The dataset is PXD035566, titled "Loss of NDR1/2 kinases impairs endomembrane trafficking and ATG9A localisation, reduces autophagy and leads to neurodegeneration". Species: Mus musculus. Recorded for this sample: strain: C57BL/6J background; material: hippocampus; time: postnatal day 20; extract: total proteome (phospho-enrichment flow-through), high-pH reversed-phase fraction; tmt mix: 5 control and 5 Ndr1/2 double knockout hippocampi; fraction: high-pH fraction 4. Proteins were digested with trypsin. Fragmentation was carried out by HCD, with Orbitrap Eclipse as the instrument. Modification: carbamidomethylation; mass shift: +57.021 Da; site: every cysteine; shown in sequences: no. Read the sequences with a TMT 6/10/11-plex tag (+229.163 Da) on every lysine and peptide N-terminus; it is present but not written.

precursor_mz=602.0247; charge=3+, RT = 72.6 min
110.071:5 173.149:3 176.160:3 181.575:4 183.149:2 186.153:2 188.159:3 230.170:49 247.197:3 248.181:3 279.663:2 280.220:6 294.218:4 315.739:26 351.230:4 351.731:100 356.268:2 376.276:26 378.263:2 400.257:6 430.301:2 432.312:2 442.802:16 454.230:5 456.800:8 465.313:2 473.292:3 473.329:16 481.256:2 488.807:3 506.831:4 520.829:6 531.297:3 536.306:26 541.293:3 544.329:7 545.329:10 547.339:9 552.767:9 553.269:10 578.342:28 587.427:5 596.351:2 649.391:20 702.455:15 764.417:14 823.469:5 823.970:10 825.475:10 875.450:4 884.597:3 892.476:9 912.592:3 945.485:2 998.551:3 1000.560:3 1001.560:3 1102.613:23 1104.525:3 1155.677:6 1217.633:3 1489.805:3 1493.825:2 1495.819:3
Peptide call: KDPLQDICK (confidence 99%)
Calculated monoisotopic mass: 1803.0533 Da
Explained intensity: 62%
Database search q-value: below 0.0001
Order taken from the database: none
Interpreted peaks: 376.28 is y1 | 536.31 is y2 | 649.39 is y3 | 764.42 is y4 | 892.48 is y5 | 1102.61 is y7 | 1217.63 is y8 | 587.43 is b1 | 294.22 is b1(2+) | 702.46 is b2 | 351.73 is b2(2+) | 400.26 is b3(2+) | 912.59 is b4 | 456.80 is b4(2+) | 520.83 is b5(2+) | 1155.68 is b6 | 578.34 is b6(2+) | 875.45 is y5-NH3 | 884.60 is a4 | 596.35 is parent-NH3(3+) | 454.23 is int DPLQ | 230.17 is intact tag